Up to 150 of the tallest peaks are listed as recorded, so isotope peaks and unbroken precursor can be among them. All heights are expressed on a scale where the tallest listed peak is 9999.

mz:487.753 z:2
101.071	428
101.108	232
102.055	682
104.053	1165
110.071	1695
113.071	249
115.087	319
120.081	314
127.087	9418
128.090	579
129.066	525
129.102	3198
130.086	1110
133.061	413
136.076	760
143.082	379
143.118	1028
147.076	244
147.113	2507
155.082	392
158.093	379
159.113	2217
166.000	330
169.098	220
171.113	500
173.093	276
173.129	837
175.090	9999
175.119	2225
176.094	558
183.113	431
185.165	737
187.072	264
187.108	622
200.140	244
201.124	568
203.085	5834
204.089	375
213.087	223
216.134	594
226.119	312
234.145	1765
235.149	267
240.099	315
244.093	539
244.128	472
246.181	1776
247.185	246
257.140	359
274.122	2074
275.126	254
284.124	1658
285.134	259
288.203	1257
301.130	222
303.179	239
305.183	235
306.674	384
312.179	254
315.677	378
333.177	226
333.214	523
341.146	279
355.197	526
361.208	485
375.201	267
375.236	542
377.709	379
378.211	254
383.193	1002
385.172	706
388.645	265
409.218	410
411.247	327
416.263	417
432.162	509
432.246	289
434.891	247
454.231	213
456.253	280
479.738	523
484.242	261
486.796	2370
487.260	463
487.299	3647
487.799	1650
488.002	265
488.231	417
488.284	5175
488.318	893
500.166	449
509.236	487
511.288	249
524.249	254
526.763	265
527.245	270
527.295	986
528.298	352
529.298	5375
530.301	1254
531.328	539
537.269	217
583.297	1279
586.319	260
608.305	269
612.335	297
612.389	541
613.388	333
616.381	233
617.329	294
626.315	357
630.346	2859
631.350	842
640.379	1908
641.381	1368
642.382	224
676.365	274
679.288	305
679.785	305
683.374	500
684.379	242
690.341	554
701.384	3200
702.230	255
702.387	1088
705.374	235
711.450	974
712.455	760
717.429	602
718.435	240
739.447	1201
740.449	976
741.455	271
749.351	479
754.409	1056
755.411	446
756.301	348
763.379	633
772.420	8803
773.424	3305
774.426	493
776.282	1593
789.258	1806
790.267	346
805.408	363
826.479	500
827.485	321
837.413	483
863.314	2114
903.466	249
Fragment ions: 147.113 y1, 246.181 y2, 361.208 y3, 432.246 y4, 529.298 y5, 630.346 y6, 315.677 y6++, 701.384 y7, 772.420 y8, 903.466 y9, 203.085 b2, 274.122 b3, 129.102 y1-H2O, 130.086 y1-NH3, 511.288 y5-H2O, 612.335 y6-H2O, 306.674 y6-H2O++, 683.374 y7-H2O, 754.409 y8-H2O, 377.709 y8-H2O++, 175.090 a2, 115.087 int AA-CO, 143.082 int AA, 155.082 int AT-H2O, 169.098 int PA, 173.093 int AT, 187.072 int AD, 226.119 int AAT-H2O, 244.128 int AAT, 284.124 int PAD, 383.193 int PADV, 385.172 int TPAD, 101.108 Imm-K, 104.053 Imm-M, 176.094 a2 M+1, 204.089 b2 M+1, 247.185 y2 M+1, 275.126 b3 M+1, 378.211 y8-H2O++ M+1, 530.301 y5 M+1, 631.350 y6 M+1, 684.379 y7-H2O M+1, 702.387 y7 M+1, 755.411 y8-H2O M+1, 773.424 y8 M+1, 774.426 y8 M+2
Top hit: AMAATPADVK, 99%
Modified residues: none; Formula: C41H71N11O14S; Share of listed intensity explained: 46%; Backbone bonds with an ion: 9 of 9; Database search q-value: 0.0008; Observed mass: 973.491 Da

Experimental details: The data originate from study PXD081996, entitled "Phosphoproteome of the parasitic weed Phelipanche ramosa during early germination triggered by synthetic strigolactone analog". The sample: organism: Phelipanche ramosa; material: seeds. Protease for the digest: trypsin. Data were collected with HCD fragmentation on Orbitrap Exploris 240.